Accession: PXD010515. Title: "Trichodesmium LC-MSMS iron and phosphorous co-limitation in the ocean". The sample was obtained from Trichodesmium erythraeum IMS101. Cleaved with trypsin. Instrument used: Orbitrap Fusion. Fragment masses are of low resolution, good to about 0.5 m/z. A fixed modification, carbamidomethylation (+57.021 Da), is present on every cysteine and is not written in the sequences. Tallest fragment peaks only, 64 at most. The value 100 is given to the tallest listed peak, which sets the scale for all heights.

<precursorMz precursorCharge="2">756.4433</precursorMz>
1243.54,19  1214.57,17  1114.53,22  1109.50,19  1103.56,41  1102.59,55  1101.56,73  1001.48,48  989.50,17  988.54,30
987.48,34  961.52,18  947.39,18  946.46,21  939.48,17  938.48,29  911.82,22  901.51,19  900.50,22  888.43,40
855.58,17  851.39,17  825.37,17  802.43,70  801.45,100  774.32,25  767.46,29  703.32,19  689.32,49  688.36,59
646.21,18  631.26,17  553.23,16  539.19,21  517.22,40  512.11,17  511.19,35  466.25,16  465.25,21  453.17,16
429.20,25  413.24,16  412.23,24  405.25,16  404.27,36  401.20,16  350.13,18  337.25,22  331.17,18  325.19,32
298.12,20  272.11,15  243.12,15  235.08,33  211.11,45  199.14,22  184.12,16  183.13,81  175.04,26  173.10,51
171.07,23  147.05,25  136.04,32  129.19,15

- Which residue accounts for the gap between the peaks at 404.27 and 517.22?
  A difference of 112.95 is observed; it matches leucine or isoleucine (L/I), residue mass 113.08.

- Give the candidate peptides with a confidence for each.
  TVPLNSVLGNISGIK - 0.99

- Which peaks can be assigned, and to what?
  y1 147.05
y4 404.27
y5 517.22
y6 631.26
y7 688.36
y8 801.45
y8^2+ 401.20
y9 900.50
y10 987.48
y11 1101.56
y12 1214.57
b3 298.12
y2-NH3 243.12
b2-H2O 183.13
a2 173.10
y11 isotope 1102.59

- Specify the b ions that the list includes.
  b3.

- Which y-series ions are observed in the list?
  y1, y4, y5, y6, y7, y8, y9, y10, y11 and y12.